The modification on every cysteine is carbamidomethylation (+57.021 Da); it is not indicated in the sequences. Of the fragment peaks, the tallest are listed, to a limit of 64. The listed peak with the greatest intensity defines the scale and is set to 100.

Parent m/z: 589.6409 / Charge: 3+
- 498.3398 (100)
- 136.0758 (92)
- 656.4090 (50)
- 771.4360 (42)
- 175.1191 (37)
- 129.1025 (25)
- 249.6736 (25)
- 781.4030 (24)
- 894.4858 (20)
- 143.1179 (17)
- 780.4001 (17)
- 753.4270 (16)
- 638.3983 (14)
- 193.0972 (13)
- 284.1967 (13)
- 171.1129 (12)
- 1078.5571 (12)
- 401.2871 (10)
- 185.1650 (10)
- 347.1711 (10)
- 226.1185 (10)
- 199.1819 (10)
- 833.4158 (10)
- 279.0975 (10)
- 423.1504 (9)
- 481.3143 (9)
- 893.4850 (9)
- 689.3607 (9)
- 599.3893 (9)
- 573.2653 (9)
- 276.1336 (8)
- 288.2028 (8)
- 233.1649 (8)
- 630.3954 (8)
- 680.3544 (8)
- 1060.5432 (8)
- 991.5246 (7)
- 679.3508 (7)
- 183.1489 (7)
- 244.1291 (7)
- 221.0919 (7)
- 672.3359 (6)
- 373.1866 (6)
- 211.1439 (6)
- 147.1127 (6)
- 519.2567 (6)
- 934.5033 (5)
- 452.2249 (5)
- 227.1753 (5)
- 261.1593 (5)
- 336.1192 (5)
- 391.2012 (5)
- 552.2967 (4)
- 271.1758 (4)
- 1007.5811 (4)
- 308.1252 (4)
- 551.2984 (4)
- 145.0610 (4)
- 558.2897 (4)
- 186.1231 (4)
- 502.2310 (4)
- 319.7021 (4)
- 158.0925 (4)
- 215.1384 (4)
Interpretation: DKFQAVSGYDGTPLLR
Match probability: 98%
Modified residues: none
Formula: C79H123N21O25
Monoisotopic mass: 1765.8999 Da
Measured neutral mass: 1765.901 Da
Residues whose order the peaks leave open: A5-V6
Peak identities: 136.0758 (Y immonium); 143.1179 (internal AV-CO); 145.0610 (internal SG); 158.0925 (y1-NH3); 171.1129 (internal AV); 175.1191 (y1); 183.1489 (internal PL-CO); 193.0972 (internal GY-CO); 199.1819 (internal LL-CO); 211.1439 (internal PL); 221.0919 (internal GY); 226.1185 (b2-H2O); 227.1753 (internal LL); 244.1291 (b2); 249.6736 (y4²⁺); 271.1758 (y2-NH3); 276.1336 (internal FQ); 279.0975 (internal YD); 288.2028 (y2); 308.1252 (internal SGY); 319.7021 (y6-H2O²⁺); 336.1192 (internal GYD); 347.1711 (internal FQA); 373.1866 (b3-H2O); 391.2012 (b3); 401.2871 (y3); 423.1504 (internal SGYD); 481.3143 (y4-NH3); 498.3398 (y4); 502.2310 (b4-NH3); 519.2567 (b4); 551.2984 (y15³⁺); 573.2653 (b5-NH3); 599.3893 (y5); 638.3983 (y6-H2O); 656.4090 (y6); 672.3359 (b6-NH3); 680.3544 (y13-NH3²⁺); 689.3607 (b6); 753.4270 (y7-H2O); 771.4360 (y7); 833.4158 (b8); 934.5033 (y8); 991.5246 (y9); 1060.5432 (y10-H2O); 1078.5571 (y10)

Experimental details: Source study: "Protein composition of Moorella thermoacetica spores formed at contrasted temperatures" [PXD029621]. Species sampled: Moorella thermoacetica ATCC 39073. Experimental condition: strain: ATCC 39073; material: spores; treatment: sporulation at 55 °C; medium: meat liver agar; extract: total spore protein extract. Cleaved with trypsin. Precursors were fragmented using HCD; instrument: Exactive Plus.